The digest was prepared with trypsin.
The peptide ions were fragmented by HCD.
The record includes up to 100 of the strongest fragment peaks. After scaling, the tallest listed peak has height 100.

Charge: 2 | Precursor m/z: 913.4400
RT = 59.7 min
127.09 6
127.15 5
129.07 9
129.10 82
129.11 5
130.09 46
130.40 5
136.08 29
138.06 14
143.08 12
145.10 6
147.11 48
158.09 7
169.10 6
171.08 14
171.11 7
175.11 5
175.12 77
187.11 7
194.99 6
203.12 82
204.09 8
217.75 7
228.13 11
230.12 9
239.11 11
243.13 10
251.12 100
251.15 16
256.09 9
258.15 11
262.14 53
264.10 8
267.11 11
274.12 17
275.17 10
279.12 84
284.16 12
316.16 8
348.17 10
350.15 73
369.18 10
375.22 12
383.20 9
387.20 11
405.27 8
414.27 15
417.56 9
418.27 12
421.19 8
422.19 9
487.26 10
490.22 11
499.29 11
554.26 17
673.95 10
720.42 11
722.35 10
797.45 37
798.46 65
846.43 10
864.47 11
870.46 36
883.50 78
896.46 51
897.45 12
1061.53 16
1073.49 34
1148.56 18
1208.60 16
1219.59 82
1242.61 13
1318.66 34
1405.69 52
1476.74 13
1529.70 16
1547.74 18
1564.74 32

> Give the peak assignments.
129.10 y1-H2O
130.09 y1-NH3
147.11 y1
230.12 internal-AAS
251.12 a2
258.15 internal-ASV
262.14 y2
274.12 internal-MAA
279.12 b2
350.15 b3
375.22 y3
421.19 b4
490.22 b5-H2O
846.43 y7
1061.53 y9
1148.56 y10
1219.59 y11
1318.66 y12
1405.69 y13
1476.74 y14
1564.74 b15

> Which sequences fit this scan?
{"FMAASVASTNRDEALDK": 0.99}

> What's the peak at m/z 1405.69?
mz=1405.69; ion=y13; description=the last 13 residues (SVASTNRDEALDK), charge 1+